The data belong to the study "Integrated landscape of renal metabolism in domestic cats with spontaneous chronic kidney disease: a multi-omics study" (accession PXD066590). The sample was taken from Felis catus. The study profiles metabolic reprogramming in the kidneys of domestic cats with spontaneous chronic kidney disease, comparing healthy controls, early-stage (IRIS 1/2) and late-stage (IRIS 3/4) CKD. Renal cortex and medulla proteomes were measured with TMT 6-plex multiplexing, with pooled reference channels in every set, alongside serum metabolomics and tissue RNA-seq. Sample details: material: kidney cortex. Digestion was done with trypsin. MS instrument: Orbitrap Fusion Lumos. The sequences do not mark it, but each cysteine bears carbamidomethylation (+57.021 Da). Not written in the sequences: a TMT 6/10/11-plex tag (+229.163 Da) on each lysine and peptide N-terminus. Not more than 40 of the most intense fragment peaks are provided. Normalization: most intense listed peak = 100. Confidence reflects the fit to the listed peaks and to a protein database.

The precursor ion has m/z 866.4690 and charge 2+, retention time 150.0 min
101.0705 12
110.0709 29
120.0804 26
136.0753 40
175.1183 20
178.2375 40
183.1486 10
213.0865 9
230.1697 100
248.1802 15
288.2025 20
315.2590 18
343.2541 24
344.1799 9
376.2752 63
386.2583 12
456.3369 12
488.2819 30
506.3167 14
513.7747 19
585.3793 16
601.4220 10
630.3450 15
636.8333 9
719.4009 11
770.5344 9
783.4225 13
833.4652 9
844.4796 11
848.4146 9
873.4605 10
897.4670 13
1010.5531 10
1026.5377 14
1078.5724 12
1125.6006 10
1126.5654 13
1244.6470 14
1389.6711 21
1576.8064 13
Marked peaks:
- y1 +R, 175.1183
- y2 +L, 288.2025
- y4 +AE, 488.2819
- y11, 1389.6711
- b1 +I, 343.2541
- b2 +L, 456.3369
- b3 +E, 585.3793
- b5 +VC, 844.4796
- b8 +VWD, 1244.6470
- a1, 315.2590
- whole tag, 230.1697
Peptide: ILEVCVWDAELR
Estimated confidence: high
Modified residues: only the fixed ones
Bonds covered: 7 of 11
Protein: DnaJ homolog subfamily C member 3 (DNAJC3, A0ABI7Y6E4)
Residues the ladder does not order: V4-C5, V6-D8, A9-E10